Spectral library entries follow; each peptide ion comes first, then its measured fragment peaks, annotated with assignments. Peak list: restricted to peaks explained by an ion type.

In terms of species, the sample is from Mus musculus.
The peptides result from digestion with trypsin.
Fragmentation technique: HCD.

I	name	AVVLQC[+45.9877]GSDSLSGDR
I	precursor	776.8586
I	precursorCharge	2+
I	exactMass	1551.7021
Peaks
1. 143.118, int 20.3 a2
2. 171.113, int 51.7 b2
3. 175.119, int 14.2 y1
4. 185.165, int 10.3 internal-VL-28
5. 199.144, int 1.3 internal-VV
6. 213.159, int 7.8 internal-VL
7. 242.150, int 15.2 internal-LQ
8. 270.181, int 68.6 b3
9. 341.218, int 9.5 internal-VLQ
10. 347.167, int 5.3 y3
11. 355.271, int 4.0 a4
12. 383.264, int 10.1 b4
13. 391.147, int 1.5 internal-LQC[+45.9877]
14. 434.199, int 10.7 y4
15. 511.324, int 2.7 b5
16. 547.285, int 3.3 y5
17. 576.724, int 11.1 y11-18^2
18. 585.730, int 4.5 y11^2
19. 633.761, int 3.1 y12-17^2
20. 634.316, int 21.9 y6
21. 642.272, int 3.4 y12^2
22. 749.343, int 10.2 y7
23. 836.375, int 11.4 y8
24. 893.396, int 42.6 y9
25. 1024.384, int 4.0 y10-18
26. 1042.392, int 100.0 y10
27. 1152.438, int 6.7 y11-18
28. 1153.426, int 27.5 y11-17
29. 1170.451, int 51.9 y11
30. 1283.534, int 42.8 y12
31. 1382.602, int 8.8 y13
$$$$
P(correct): 0.99

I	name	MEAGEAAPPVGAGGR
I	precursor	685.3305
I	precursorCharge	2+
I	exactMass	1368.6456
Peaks
1. 175.118, int 3.5 y1
2. 187.071, int 3.6 internal-GE
3. 201.086, int 3.8 internal-EA
4. 233.095, int 7.4 a2
5. 258.108, int 11.9 internal-EAG
6. 261.090, int 17.6 b2
7. 329.145, int 6.7 internal-AGEA
8. 332.127, int 8.5 b3
9. 355.701, int 12.9 y8^2
10. 389.148, int 2.8 b4
11. 417.220, int 4.0 y5
12. 500.180, int 2.9 b5-18
13. 518.192, int 2.9 b5
14. 589.229, int 3.9 b6
15. 613.342, int 6.4 y7
16. 676.818, int 4.9 precursor-17^2
17. 693.370, int 3.1 y8-17
18. 710.394, int 100.0 y8
19. 781.431, int 26.3 y9
20. 852.472, int 25.9 y10
21. 981.512, int 5.3 y11
22. 1038.531, int 14.9 y12
23. 1109.568, int 16.0 y13
$$$$
P(correct): 0.99

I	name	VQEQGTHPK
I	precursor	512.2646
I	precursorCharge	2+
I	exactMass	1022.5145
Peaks
1. 147.113, int 15.1 y1
2. 200.139, int 4.0 a2
3. 211.108, int 22.5 b2-17
4. 228.134, int 52.2 b2
5. 244.166, int 35.0 y2
6. 357.178, int 4.5 b3
7. 381.222, int 5.1 y3
8. 453.725, int 19.6 y8-18^2
9. 454.217, int 30.2 y8-17^2
10. 462.731, int 16.0 y8^2
11. 468.211, int 3.9 b4-17
12. 503.260, int 4.6 precursor-18^2
13. 503.755, int 3.5 precursor-17^2
14. 539.292, int 18.8 y5
15. 650.328, int 4.5 y6-17
16. 667.351, int 18.0 y6
17. 778.383, int 20.7 y7-18
18. 780.364, int 12.0 b7
19. 796.394, int 100.0 y7
20. 907.425, int 15.5 y8-17
21. 924.452, int 5.0 y8
$$$$
P(correct): 0.99